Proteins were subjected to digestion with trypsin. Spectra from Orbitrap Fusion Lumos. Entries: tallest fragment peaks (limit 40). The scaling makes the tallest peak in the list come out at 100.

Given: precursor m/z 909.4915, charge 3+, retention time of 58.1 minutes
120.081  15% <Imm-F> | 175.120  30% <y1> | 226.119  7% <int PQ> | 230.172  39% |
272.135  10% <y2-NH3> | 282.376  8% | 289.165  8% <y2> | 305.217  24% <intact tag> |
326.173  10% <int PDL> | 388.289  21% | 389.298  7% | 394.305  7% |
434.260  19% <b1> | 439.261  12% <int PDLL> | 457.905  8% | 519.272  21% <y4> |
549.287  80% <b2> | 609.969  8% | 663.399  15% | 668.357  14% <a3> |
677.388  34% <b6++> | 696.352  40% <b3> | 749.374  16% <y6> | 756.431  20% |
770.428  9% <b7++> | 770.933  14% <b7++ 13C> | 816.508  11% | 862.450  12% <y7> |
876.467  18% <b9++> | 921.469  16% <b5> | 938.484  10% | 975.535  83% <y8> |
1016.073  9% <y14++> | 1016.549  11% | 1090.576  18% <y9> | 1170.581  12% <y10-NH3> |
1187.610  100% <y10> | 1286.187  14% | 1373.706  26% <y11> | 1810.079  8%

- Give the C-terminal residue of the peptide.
  Residue: arginine (R).

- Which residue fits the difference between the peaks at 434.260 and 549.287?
  Here the gap is 115.027, a match for aspartate (D) with its residue mass of 115.027.

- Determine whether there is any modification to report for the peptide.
  Yes, specifically a TMTpro tag on the N-terminus and a TMTpro tag on K6.

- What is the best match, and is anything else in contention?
  [TMTpro]-EDFPQK[TMTpro]WPDLLTEMVNR (prob. 99%)

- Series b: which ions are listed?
  b1, b2, b3, b5, b6, b7 and b9.

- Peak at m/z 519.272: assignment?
  m/z 519.272: y4, the last 4 residues (MVNR), charge 1+.

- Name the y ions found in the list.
  y1, y2, y4, y6, y7, y8, y9, y10, y11 and y14.

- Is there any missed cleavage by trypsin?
  missed=1; after K6.